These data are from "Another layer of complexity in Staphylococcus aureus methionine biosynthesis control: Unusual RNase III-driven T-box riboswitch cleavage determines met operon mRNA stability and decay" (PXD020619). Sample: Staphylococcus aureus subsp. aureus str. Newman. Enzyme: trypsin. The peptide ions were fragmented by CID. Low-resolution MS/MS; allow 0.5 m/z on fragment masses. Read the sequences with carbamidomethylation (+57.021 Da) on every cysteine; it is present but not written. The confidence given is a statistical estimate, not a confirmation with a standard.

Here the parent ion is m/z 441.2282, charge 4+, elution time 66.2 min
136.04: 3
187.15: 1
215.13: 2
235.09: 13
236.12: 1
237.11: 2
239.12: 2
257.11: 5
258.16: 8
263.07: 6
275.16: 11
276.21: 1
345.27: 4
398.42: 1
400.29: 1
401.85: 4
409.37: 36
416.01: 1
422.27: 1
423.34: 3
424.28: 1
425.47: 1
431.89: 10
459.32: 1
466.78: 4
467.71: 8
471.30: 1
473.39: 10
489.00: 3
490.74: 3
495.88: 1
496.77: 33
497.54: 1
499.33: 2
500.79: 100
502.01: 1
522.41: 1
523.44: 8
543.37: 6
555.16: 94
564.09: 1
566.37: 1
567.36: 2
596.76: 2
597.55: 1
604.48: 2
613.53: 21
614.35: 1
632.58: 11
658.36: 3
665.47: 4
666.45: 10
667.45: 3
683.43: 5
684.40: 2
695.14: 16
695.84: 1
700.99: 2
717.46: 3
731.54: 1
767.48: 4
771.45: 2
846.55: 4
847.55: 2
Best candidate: VYVHAFLDGRDVDQK
Match probability: 99%
Mods: none | Theoretical neutral mass: 1760.8846 Da | Bond coverage: 9 of 14 | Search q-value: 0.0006 | Protein match: 2,3-bisphosphoglycerate-independent phosphoglycerate mutase (gpmI, P64269) | Protein positions: 144-158 | Organism: Staphylococcus aureus | Precursor neutral mass: 1760.884 Da
Matched peaks: 136.04 = imm. Y, 235.09 = a2, 257.11 = y2-H2O, 258.16 = y2-NH3, 263.07 = b2, 275.16 = y2, 409.37 = y7(2+), 466.78 = y8(2+), 467.71 = y12(3+), 473.39 = b8(2+), 496.77 = b13(3+), 500.79 = y13(3+), 523.44 = y9(2+), 555.16 = y14(3+), 596.76 = y10(2+), 632.58 = y11(2+), 717.46 = b6